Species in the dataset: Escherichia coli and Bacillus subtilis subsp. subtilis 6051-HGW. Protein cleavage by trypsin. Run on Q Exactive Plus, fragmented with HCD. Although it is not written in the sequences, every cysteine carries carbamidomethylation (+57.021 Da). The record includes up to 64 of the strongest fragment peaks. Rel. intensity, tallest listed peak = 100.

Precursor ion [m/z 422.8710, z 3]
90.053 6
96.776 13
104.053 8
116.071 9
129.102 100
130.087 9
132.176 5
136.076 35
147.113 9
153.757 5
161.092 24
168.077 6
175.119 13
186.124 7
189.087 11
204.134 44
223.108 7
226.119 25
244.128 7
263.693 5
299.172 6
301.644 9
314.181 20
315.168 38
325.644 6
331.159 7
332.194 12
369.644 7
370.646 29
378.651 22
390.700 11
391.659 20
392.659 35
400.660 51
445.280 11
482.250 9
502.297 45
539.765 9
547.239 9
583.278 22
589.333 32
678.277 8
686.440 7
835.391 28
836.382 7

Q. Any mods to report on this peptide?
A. No, there is none to report.

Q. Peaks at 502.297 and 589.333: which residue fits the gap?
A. The match is serine (S): gap 87.036, residue mass 87.032.

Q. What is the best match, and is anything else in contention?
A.
- TSDKDMSGLQGK: 0.99

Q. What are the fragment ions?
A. y1 147.11; y2 204.13; y3 332.19; y4 445.28; y5 502.30; y6 589.33; y8 835.39; y9²⁺ 482.25; y10²⁺ 539.77; y11²⁺ 583.28; b2 189.09; b5 547.24; b6 678.28; y1-H2O 129.10; y1-NH3 130.09; y2-H2O 186.12; y3-H2O 314.18; y3-NH3 315.17; a2 161.09; internal-DK 244.13; internal-GLQ 299.17; Imm-M 104.05

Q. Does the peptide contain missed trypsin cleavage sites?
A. 1 found, after K4.

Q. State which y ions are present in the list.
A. y1, y2, y3, y4, y5, y6, y8, y9, y10 and y11.

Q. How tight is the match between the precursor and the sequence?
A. The deviation from the calculated m/z of 422.8713 is -0.8 ppm.

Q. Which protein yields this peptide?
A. TraT complement resistance protein (traT, P13979, Escherichia coli), residues 61 to 72.